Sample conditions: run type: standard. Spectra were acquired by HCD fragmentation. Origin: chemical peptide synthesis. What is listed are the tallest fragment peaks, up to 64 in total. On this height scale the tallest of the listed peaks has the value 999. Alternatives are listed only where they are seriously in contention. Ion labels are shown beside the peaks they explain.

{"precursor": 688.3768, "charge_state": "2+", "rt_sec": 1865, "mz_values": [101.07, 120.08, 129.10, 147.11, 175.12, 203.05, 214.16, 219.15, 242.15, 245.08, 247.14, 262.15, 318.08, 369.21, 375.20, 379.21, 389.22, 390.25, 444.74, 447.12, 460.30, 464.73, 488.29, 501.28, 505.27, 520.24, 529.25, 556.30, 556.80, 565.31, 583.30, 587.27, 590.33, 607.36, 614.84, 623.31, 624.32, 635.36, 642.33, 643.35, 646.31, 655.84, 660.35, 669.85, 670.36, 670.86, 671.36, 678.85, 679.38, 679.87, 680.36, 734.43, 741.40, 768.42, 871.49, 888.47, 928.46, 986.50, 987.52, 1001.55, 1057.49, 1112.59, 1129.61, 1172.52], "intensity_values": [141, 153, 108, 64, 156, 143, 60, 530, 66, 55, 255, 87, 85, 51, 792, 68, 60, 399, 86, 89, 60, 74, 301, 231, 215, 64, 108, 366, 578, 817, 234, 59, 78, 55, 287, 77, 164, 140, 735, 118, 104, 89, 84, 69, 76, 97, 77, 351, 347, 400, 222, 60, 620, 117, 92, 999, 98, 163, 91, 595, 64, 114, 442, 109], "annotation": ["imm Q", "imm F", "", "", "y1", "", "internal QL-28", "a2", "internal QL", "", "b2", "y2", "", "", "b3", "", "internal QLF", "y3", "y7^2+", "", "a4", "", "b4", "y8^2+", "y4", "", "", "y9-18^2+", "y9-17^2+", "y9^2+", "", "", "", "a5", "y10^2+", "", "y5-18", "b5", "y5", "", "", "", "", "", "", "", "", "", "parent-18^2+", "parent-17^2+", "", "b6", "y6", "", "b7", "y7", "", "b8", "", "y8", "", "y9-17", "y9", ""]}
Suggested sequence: FVQLFVHDKSR
Conf.: near certain, 99%
Modified residues: none | Formula: C64H98N18O16 | Residues whose order the peaks leave open: none